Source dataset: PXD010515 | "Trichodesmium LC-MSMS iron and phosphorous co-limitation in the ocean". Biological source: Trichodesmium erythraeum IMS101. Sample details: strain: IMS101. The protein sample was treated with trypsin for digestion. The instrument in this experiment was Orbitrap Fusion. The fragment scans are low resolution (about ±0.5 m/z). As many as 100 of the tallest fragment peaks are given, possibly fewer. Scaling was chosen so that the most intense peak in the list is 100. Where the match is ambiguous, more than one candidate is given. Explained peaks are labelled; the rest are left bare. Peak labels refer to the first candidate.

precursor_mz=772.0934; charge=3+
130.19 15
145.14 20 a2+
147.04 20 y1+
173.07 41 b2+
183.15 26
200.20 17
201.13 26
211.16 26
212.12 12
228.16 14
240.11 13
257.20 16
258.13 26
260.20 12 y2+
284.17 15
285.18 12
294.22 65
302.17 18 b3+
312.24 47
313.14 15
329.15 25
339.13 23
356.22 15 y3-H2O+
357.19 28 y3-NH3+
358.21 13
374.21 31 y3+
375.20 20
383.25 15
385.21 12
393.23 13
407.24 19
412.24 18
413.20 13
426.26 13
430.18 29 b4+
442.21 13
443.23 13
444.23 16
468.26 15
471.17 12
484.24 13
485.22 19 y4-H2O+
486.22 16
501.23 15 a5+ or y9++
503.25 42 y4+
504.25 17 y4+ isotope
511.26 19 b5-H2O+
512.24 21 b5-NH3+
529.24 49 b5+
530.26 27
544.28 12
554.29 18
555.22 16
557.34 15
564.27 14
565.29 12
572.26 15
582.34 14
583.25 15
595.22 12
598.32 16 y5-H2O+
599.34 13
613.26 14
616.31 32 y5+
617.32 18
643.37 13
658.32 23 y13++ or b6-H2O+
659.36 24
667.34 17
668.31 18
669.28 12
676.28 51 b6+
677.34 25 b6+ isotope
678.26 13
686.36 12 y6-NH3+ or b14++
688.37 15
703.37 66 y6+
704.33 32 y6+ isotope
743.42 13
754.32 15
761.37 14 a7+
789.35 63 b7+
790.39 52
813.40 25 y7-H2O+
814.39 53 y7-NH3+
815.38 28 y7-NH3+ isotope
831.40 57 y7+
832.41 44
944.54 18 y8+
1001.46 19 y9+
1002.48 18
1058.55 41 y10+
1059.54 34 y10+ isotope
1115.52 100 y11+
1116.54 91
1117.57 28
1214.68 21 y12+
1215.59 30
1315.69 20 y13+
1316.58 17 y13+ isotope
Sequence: TAEQVFIPLTVGGGIQSLENIK
Est. probability: 99%
Elemental formula: C104H172N26O33
Calculated mass: 2313.2580 Da
Precursor mass error: +0.2 ppm
Intensity explained: 48%
Protein match: Imidazole glycerol phosphate synthase subunit HisF (hisF, Q114P8)
Taxon: Trichodesmium erythraeum
Measured neutral mass: 2313.258 Da
Order not fixed by the main ion series: T1-A2, P8-L9